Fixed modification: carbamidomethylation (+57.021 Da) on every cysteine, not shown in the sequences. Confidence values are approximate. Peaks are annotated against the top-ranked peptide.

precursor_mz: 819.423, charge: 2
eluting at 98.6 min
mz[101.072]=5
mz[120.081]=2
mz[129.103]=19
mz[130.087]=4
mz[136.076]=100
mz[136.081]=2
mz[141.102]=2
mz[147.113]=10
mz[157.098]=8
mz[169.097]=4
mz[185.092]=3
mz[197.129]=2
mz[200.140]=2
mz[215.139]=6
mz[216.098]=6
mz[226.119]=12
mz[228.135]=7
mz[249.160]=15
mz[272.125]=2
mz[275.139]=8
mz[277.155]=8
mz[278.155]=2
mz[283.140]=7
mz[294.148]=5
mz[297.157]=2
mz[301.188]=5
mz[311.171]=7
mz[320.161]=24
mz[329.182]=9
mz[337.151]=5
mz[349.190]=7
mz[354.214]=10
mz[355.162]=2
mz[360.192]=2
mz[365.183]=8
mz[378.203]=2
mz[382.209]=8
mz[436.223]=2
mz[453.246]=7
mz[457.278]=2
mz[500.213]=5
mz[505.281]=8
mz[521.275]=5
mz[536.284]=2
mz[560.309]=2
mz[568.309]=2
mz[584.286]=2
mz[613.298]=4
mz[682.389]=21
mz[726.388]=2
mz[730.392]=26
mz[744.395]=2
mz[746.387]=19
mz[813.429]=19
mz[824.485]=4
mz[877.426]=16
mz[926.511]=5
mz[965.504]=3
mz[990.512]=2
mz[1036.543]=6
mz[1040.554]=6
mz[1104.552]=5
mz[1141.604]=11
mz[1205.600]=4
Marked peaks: 147.11 is y1, 278.16 is y2, 349.19 is y3, 505.28 is y5, 730.39 is y7, 877.43 is y8, 990.51 is y9, 1104.55 is y10, 1205.60 is y11, 157.10 is b2, 320.16 is b3, 130.09 is y1-NH3, 813.43 is y8-CH4SO, 926.51 is y9-CH4SO, 1040.55 is y10-CH4SO, 1141.60 is y11-CH4SO, 744.40 is b7-NH3, 129.10 is a2, 197.13 is internal-LT-H2O, 200.14 is internal-NI-CO, 215.14 is internal-LT, 216.10 is internal-TN, 226.12 is internal-PQ, 228.14 is internal-NI, 249.16 is internal-YL-CO, 277.16 is internal-YL, 283.14 is internal-PQG, 311.17 is internal-LTN-H2O, 329.18 is internal-LTN, 360.19 is internal-YLT-H2O, 378.20 is internal-YLT, 382.21 is internal-PQGV, 453.25 is internal-PQGVA, 584.29 is internal-PQGVAM, 101.07 is imm(Q), 136.08 is imm(Y)
Assignment: GVYLTNIM[+15.9949]PQGVAMK, 70%; else GVYLTNIMPQGVAM[+15.9949]K, 30%
Positional isomers that this scan does not fully resolve.
From protein: Na/Pi cotransporter C-terminal-associated protein 1 (Pdzk1, A0A0R4J1V0) | Neutral mass: 1636.831 Da

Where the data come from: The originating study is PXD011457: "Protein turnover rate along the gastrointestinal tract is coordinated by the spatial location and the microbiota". organism=Mus musculus. Sample details: fraction: SAX fraction pH 11. The proteins underwent trypsin digestion. The peptide ions were fragmented by HCD.